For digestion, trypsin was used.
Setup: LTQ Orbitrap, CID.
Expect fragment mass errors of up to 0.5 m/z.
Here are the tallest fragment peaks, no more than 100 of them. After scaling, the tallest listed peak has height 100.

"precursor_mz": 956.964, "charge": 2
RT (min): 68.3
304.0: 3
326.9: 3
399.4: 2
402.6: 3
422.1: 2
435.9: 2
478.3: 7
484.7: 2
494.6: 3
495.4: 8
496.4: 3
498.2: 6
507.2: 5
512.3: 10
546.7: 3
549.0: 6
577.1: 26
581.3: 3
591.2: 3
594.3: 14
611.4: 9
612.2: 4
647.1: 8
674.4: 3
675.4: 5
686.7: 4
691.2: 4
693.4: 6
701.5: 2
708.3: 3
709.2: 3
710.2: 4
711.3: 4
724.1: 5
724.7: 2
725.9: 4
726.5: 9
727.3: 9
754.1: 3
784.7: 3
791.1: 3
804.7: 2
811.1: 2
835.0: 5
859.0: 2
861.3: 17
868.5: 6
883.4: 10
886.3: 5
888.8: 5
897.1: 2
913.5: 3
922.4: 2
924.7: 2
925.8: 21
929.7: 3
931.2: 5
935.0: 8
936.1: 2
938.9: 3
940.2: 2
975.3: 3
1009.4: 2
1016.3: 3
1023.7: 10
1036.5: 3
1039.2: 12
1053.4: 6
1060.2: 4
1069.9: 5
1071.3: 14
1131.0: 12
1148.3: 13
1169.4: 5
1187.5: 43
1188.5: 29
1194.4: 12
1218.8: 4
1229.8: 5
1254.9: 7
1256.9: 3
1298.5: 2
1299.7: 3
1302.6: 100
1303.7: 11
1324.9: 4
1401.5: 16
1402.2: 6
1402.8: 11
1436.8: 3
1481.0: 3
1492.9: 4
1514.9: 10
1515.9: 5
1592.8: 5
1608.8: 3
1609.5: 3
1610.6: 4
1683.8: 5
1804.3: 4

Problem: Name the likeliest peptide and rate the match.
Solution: ANNVLVDPQTGEELEER
Conf.: high

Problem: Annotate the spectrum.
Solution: y11 1302.6 | y10 1187.5 | y10 13C 1188.5 | y7 861.3 | y12 1401.5 | b6-NH3 or y10++ 594.3 | y11 13C 1303.7 | b5 512.3 | y13 1514.9 | b7 726.5 | b6 611.4 | b5-NH3 495.4 | b15-NH3 1592.8 | y13 13C 1515.9 | y5 675.4 | b6 13C 612.2 | y2 304.0 | b7-H2O 708.3 | b5-NH3 13C 496.4

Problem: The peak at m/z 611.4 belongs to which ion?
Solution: Peak at m/z 611.4, assigned b6: the first 6 residues (ANNVLV), charge 1+.